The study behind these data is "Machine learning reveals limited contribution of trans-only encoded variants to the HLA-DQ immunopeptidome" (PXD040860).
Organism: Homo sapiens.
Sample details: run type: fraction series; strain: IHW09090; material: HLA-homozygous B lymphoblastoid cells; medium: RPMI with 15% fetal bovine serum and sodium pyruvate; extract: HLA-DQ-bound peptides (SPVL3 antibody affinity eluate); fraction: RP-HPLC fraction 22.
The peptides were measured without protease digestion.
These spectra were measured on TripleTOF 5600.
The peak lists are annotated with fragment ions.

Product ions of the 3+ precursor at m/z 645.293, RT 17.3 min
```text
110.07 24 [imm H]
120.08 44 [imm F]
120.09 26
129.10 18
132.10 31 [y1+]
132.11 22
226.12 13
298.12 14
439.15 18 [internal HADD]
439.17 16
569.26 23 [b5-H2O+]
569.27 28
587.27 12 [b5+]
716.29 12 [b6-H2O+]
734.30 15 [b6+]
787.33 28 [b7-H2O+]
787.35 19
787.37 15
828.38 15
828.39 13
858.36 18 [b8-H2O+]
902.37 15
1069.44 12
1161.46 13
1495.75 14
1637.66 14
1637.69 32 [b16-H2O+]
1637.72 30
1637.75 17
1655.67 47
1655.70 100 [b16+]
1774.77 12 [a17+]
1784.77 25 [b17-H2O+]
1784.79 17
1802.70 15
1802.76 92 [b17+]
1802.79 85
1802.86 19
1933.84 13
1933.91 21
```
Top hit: EDDKVM(+15.99)AAAQAAHADDFI
How sure: 0.60